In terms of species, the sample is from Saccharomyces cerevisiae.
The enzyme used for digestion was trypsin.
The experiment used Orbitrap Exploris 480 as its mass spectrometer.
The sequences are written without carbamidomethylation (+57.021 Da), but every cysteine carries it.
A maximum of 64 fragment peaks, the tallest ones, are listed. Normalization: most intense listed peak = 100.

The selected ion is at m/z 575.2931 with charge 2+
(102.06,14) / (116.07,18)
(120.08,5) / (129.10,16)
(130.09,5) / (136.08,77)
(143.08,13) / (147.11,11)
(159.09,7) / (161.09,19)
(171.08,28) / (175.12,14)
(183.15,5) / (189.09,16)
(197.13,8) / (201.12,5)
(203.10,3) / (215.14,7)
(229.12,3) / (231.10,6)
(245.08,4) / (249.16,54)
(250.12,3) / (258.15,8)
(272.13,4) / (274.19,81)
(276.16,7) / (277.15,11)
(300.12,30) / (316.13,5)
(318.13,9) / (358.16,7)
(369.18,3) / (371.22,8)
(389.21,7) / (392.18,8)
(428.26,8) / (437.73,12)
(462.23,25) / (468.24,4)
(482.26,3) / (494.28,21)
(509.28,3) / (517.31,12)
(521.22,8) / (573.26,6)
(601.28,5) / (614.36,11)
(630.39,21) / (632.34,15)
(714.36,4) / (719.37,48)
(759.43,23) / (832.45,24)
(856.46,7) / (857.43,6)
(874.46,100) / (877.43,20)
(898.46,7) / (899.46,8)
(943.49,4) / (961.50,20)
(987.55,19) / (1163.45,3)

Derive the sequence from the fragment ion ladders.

The 2+ precursor at m/z 575.2931 corresponds to a neutral mass of 1148.572 Da.

y ions, from the C-terminus, starting at water plus a proton (19.018):
y1 147.11: +128.09 = K
y2 276.16: +129.05 = E
y3 462.23: +186.07 = W
y5 632.34: +170.11 = a gap, perhaps A + V, or G + L/I
y6 719.37: +87.03 = S
y7 832.45: +113.08 = L/I
y8 961.50: +129.05 = E
Last y ion to MH+: 188.08 = a gap, perhaps G + M, or S + T

Reading the b ions from the N-terminus, with a proton (1.007) as the start:
b2 189.09: +188.08 = a gap, perhaps S + T
b3 318.13: +129.04 = E

From these steps alone: (188.08 Da)ELS(170.11 Da)WEK. I and L are not distinguished.

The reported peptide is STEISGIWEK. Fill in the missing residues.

- ST: calculated 188.080, observed 188.08
- GI: calculated 170.106, observed 170.11
Calculated mass 1148.571 Da; observed 1148.572 Da.

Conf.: firm, 99%
Peak identities:
102.06: imm. E
129.10: y(1)-H2O
130.09: y(1)-NH3
147.11: y(1)
159.09: imm. W
161.09: a(2)
171.08: b(2)-H2O
189.09: b(2)
258.15: y(2)-H2O
276.16: y(2)
300.12: b(3)-H2O
318.13: b(3)
462.23: y(3)
632.34: y(5)
719.37: y(6)
832.45: y(7)
943.49: y(8)-H2O
961.50: y(8)